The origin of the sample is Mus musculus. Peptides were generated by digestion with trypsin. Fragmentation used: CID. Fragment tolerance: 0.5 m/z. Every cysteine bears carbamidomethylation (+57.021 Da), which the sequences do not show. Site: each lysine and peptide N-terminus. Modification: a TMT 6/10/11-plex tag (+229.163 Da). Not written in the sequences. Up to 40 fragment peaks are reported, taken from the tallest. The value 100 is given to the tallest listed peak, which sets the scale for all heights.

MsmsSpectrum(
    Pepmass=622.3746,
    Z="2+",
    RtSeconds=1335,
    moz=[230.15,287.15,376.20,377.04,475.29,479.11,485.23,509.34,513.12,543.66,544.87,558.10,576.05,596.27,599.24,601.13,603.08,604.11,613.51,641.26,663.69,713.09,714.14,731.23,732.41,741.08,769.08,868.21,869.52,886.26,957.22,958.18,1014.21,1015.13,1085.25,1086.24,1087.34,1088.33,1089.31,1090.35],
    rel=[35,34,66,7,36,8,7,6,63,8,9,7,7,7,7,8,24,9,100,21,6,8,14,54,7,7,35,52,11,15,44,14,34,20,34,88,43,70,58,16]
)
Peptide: GPEQQVK
Confidence: 0.98
Elemental formula: C49[13C]8H96N12[15N]2O16; Precursor error: +0.7 ppm; Bonds covered: 5 of 6; Precursor neutral mass: 1242.735 Da
Matched peaks: 287.15 [b1], 376.20 [y1], 377.04 [y1 isotope], 475.29 [y2], 479.11 [y6²⁺], 485.23 [a3], 513.12 [b3], 603.08 [y3], 604.11 [y3 isotope], 613.51 [precursor-H2O²⁺], 641.26 [b4], 714.14 [y4-NH3], 731.23 [y4], 732.41 [y4 isotope], 769.08 [b5], 868.21 [b6], 957.22 [y6], 958.18 [y6 isotope]